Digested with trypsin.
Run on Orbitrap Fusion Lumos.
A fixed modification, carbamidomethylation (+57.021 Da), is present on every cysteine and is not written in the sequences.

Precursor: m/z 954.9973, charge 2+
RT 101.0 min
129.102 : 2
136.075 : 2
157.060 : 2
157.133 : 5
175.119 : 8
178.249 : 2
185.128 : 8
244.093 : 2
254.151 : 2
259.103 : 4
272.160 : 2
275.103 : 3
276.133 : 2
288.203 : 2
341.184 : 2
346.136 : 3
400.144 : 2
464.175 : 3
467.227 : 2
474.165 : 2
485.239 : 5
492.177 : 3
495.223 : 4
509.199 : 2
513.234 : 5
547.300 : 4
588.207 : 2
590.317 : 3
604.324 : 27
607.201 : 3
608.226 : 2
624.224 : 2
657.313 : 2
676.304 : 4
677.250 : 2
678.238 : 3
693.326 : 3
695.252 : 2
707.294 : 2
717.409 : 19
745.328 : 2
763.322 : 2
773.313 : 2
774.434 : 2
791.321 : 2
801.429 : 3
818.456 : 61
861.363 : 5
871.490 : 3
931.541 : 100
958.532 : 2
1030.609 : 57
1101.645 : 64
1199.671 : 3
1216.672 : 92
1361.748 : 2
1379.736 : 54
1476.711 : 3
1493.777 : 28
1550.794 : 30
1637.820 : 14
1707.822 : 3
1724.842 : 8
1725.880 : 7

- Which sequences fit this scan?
  #1 LASSGNYDAVITLGCVIR [0.99]

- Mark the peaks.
  immonium Y at 136.08 | a2 at 157.13 | y1 at 175.12 | b2 at 185.13 | b3-H2O at 254.15 | internal SGN at 259.10 | b3 at 272.16 | y2 at 288.20 | b4-H2O at 341.18 | internal SSGN at 346.14 | internal NYDA at 464.18 | b6-NH3 at 513.23 | y4 at 547.30 | y5 at 604.32 | b7 at 693.33 | y6 at 717.41 | b8-NH3 at 791.32 | y7-NH3 at 801.43 | y7 at 818.46 | y8 at 931.54 | y9 at 1030.61 | y10 at 1101.65 | y11 at 1216.67 | y12 at 1379.74 | y13 at 1493.78 | y14 at 1550.79 | y15 at 1637.82 | y16-NH3 at 1707.82

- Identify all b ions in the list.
  b2, b3 and b7.